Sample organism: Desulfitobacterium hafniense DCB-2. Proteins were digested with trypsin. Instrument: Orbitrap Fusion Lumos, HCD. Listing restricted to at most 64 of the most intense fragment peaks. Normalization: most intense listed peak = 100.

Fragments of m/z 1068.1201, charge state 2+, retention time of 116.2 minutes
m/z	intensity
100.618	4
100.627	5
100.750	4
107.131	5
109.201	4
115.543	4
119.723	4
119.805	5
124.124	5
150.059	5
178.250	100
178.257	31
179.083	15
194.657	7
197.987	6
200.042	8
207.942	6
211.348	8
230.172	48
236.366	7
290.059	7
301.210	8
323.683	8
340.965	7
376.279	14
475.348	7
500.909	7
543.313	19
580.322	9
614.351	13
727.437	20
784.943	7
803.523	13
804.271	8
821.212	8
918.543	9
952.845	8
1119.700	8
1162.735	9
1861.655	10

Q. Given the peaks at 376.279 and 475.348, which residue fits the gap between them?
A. The spacing of 99.069 matches valine (V), whose residue mass is 99.068.

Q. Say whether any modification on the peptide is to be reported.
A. Yes, report a TMT 6/10/11-plex tag on the N-terminus and a TMT 6/10/11-plex tag on K17.

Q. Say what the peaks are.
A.
ion	m/z
y1 +K[TMT6plex]	376.279
y2 +V	475.348
y6	803.523
b1 +[TMT6plex]-A	301.210
b4 +GNA	543.313
b5 +A	614.351
b6 +L	727.437
tag ion	230.172

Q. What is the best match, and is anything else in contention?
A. [TMT6plex]-AGNAALFETLDGLSAVK[TMT6plex]
Confidence in the match: secure